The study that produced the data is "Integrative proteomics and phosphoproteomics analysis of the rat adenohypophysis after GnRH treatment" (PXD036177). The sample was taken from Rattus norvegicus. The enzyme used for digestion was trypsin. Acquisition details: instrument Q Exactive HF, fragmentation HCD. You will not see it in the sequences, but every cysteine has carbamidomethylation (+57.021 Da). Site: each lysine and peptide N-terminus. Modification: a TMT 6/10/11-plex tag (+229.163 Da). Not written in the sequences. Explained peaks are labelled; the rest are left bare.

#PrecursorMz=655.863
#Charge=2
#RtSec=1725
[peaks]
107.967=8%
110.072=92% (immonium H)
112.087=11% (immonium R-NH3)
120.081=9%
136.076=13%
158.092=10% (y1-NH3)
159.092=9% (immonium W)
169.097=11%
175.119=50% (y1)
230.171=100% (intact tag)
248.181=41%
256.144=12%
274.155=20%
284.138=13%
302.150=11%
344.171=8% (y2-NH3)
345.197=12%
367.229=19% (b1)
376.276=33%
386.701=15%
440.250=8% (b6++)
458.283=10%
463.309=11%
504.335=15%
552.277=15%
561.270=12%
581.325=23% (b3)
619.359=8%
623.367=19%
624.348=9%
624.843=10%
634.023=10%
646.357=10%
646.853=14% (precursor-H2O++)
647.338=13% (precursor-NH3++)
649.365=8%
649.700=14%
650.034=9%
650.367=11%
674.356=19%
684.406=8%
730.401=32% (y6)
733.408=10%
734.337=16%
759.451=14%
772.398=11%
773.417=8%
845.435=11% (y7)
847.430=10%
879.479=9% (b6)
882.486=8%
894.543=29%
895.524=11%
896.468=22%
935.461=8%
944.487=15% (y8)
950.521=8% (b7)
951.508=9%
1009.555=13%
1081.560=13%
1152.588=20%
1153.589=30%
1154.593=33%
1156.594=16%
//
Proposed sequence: HVDALNAWR (99%)
Modified residues: only the fixed ones | Formula: C56[13C]4H92N17[15N]O15 | Intensity explained: 39% | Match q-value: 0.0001
Apparently also in the isolation window: YGAHNYHPLPVALER, 3+, precursor 656.02. Ions: 684.406 (y6), 772.398 (b5), 894.543 (y8), 935.461 (b6)